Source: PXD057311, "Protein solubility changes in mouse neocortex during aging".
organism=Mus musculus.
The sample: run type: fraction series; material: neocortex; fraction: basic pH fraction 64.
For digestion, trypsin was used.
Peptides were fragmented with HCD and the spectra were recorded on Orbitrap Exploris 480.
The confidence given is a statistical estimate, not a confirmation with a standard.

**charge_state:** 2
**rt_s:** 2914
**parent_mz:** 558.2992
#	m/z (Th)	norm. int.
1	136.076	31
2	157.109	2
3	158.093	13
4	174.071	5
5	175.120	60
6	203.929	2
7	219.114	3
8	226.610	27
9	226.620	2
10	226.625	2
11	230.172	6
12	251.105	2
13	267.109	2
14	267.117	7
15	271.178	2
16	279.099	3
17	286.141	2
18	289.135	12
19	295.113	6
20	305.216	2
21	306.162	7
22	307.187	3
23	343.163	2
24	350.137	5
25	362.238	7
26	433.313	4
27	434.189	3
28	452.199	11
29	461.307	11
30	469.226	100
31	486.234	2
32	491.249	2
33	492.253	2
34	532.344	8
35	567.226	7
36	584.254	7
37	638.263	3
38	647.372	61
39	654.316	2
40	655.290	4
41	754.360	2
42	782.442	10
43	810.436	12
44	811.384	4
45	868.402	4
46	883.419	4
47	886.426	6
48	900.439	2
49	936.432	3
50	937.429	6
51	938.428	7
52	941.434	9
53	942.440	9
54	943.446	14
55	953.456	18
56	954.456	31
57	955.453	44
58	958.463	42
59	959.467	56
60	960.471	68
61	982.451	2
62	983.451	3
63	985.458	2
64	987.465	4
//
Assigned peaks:
175.120 → y1 +R
306.162 → y2 +M
469.226 → y3 +Y
584.254 → y4 +D
655.290 → y5 +A
754.360 → y6 +V
362.238 → b1 +[TMTpro]-G
461.307 → b2 +V
532.344 → b3 +A
647.372 → b4 +D
810.436 → b5 +Y
157.109 → y1-H2O
158.093 → y1-NH3
289.135 → y2-NH3
452.199 → y3-NH3
567.226 → y4-NH3
638.263 → y5-NH3
433.313 → a2
782.442 → a5
251.105 → int DY-CO
267.117 → int YM-CO
279.099 → int DY
286.141 → int VAD
295.113 → int YM
350.137 → int ADY
136.076 → Y immonium
305.216 → cleaved tag
Assignment: [TMTpro]-GVADYMR (confident)
Modified residues: a TMTpro tag on the N-terminus
Formula: C42[13C]7H79N11[15N]2O14S
Calculated monoisotopic mass: 1114.5766 Da
Error: +6.5 ppm
Bond coverage: 6 of 6
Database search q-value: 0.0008
Observed mass: 1114.584 Da